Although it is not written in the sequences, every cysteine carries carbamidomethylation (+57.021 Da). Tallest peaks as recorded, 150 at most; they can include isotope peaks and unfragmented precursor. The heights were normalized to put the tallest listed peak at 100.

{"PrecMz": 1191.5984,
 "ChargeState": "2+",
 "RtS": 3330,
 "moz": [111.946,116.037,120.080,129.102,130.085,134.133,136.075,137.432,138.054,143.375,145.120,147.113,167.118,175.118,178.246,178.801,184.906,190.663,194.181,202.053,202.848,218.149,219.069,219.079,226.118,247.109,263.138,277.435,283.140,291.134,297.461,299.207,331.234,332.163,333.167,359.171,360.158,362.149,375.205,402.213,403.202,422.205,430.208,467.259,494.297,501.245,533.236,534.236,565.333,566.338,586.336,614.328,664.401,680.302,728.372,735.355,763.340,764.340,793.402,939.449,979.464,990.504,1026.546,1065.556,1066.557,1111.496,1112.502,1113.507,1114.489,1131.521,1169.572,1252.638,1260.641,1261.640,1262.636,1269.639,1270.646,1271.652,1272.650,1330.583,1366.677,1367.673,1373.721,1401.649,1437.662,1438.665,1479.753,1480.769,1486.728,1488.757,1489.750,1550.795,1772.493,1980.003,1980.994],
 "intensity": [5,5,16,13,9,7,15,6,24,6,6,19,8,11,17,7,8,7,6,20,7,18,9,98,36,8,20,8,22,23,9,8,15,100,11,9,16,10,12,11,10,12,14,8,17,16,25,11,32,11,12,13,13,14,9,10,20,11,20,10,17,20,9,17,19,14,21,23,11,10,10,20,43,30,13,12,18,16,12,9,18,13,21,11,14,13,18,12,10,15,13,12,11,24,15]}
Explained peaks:
| m/z | ion |
|---|---|
| 147.113 | y(1) |
| 218.149 | y(2) |
| 331.234 | y(3) |
| 494.297 | y(4) |
| 565.333 | y(5) |
| 664.401 | y(6) |
| 1066.557 | y(10) |
| 1252.638 | y(11) |
| 1366.677 | y(12) |
| 1479.753 | y(13) |
| 1550.795 | y(14) |
| 1980.003 | y(18) |
| 990.504 | y(18)^2 |
| 219.079 | b(2) |
| 332.163 | b(3) |
| 403.202 | b(4) |
| 129.102 | y(1)-H2O |
| 130.085 | y(1)-NH3 |
| 375.205 | a(4) |
| 283.140 | PQG internal |
| 430.208 | PQGF internal |
| 501.245 | PQGFA internal |
| 614.328 | PQGFAL internal |
| 120.080 | imm(F) |
| 136.075 | imm(Y) |
| 333.167 | b(3) isotope |
| 566.338 | y(5) isotope |
| 1367.673 | y(12) isotope |
| 1480.769 | y(13) isotope |
| 1980.994 | y(18) isotope |
Best hit: AM[Oxidation]LAPQGFALNWTDN[Deamidated]AVAYLAK
How sure: tentative
Not ruled out: AM[Oxidation]LAPQGFALN[Deamidated]WTDNAVAYLAK - doubtful
From protein: Chaperone protein ClpB (clpB, A0A2G9IGD8) | Protein positions: 789-810 | Species: Prevotella intermedia

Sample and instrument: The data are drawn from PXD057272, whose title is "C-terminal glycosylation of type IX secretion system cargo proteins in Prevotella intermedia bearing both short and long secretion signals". Sample source (organism): Prevotella intermedia ATCC 25611 = DSM 20706. The sample: strain: ATCC 25611; medium: brain-heart infusion and tryptic soy broth with hemin, vitamin K and cysteine; time: 24 h growth. Proteolytic enzyme: trypsin. Acquisition was done on Orbitrap Fusion Lumos.